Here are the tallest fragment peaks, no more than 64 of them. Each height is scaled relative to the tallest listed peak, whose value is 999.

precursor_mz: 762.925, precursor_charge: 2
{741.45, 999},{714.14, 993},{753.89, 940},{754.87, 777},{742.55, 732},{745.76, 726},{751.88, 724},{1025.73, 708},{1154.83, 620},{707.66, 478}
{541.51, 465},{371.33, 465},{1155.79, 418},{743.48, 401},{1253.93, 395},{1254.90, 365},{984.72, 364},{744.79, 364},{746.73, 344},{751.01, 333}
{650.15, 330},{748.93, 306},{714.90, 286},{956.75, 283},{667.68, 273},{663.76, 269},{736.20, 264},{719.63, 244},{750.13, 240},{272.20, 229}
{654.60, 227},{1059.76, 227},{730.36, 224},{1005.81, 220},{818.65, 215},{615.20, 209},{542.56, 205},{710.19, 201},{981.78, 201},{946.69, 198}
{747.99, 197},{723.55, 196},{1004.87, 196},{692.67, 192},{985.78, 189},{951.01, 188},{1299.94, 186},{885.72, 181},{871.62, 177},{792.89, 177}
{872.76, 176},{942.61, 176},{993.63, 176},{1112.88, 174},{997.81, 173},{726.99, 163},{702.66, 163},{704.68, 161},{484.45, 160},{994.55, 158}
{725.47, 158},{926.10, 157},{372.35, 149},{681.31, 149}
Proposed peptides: {"LIGEDSQQIGIVPR": "99%"}
Chemical formula: C66H113N19O22; Protein: Translation initiation factor IF-3 (SELMODRAFT_425482, D8R2N3); Neutral mass: 1523.835 Da; Stretches of unproven order: G3-E4, S6-Q8, P13-R14
Ion assignments:
precursor-H2O++ 753.89
b11 1154.83
y5 541.51
y3 371.33
b11 iso1 1155.79
b12 1253.93
b12 iso1 1254.90
b9 984.72
y12++ 650.15
y2 272.20
y6 654.60
y5 iso1 542.56
b9 iso1 985.78
b8 871.62
y10 1112.88
y9 997.81
y4 484.45
b7-H2O 725.47
y3 iso1 372.35

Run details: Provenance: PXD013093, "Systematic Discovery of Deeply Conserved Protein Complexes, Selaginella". organism=Selaginella moellendorffii. Sample details: run type: fraction series; material: green tissue; extract: native protein extract, size exclusion chromatography; fraction: SEC fraction 20. The protease used was trypsin. The spectra were recorded on Orbitrap Fusion Lumos. Low-resolution MS/MS; allow 0.5 m/z on fragment masses.